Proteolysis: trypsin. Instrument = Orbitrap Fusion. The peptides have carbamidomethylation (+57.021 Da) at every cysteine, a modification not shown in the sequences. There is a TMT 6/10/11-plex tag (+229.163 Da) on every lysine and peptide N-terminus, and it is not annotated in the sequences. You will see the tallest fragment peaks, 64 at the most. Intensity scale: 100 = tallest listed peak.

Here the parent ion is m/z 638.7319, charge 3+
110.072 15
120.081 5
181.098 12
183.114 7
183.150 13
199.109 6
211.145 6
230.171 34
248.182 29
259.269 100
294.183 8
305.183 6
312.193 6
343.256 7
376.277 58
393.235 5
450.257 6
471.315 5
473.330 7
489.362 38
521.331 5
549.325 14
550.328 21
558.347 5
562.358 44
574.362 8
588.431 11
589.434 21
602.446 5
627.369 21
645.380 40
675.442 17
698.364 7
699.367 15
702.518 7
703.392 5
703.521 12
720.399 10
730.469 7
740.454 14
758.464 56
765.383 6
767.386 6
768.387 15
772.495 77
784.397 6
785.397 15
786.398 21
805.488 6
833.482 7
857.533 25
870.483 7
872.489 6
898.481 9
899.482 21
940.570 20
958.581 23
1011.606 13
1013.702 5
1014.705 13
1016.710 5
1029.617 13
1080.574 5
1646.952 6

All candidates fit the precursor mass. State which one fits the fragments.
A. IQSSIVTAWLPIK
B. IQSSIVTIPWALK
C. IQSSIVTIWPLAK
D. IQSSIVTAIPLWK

D, i.e. IQSSIVTAIPLWK. Counting the matched b and y ions gives 10 for A, 9 for B, 8 for C and 12 for D.

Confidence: 99%
Assigned peaks: 772.495: y4; 376.277: y1; 758.464: b5; 562.358: y2; 645.380: b4; 230.171: tag ion; 857.533: b6; 958.581: b7; 627.369: b4-18; 940.570: b7-18; 675.442: y3; 740.454: b5-18; 1029.617: b8; 183.150: int. IP-28; 1011.606: b8-18; 730.469: a5; 343.256: b1; 211.145: int. IP; 471.315: b2; 558.347: b3